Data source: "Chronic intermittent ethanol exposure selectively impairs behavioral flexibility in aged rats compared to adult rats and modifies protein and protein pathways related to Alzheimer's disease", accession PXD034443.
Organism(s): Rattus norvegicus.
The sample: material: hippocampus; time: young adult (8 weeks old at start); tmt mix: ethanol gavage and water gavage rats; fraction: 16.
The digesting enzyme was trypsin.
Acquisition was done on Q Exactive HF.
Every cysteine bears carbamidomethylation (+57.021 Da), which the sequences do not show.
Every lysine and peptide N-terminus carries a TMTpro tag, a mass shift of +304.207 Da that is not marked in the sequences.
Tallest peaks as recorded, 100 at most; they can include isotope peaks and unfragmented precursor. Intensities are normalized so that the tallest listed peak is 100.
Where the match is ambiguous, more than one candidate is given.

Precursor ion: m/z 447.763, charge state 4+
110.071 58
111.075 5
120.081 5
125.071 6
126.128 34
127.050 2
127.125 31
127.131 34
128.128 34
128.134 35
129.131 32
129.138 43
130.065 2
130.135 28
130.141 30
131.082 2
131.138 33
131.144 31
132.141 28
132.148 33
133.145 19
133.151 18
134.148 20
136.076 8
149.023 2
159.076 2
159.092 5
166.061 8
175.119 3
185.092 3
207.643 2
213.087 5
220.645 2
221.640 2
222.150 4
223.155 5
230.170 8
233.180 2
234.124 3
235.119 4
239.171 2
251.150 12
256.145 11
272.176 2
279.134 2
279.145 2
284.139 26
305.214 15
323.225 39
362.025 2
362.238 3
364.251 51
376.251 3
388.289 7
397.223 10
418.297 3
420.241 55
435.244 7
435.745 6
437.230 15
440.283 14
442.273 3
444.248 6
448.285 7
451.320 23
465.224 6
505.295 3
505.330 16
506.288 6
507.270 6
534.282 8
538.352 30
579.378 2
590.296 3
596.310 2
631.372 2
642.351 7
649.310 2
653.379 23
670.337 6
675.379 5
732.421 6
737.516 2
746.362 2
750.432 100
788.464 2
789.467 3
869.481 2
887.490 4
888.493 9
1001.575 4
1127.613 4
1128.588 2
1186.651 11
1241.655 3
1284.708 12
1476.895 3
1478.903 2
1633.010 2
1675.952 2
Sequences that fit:
- LSPWIHPDSK, 0.99
Mods: only the fixed ones
Theoretical neutral mass: 1787.0227 Da
Share of listed intensity explained: 67%
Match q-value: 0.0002
Measured neutral mass: 1787.023 Da
Fragment annotation:
110.071,Imm-H
111.075,Imm-H 13C
126.128,reporter ion
127.125,reporter ion
127.131,reporter ion
128.128,reporter ion
128.134,reporter ion
129.131,reporter ion
129.138,reporter ion
130.135,reporter ion
130.141,reporter ion
131.138,reporter ion
131.144,reporter ion
132.141,reporter ion
132.148,reporter ion
133.145,reporter ion
133.151,reporter ion
134.148,reporter ion
159.092,Imm-W
305.214,tag ion
397.223,int(PWI)
418.297,b1
435.244,y5-H2O(2+)
435.745,y5-H2O(2+) 13C
437.230,int(WIH)
444.248,y5(2+)
451.320,y1
505.330,b2
534.282,int(PWIH)
538.352,y2
642.351,y8(2+)
653.379,y3
732.421,y4-H2O
746.362,int(PWIHPD)
750.432,y4
788.464,b4
869.481,y5-H2O
887.490,y5
1186.651,y7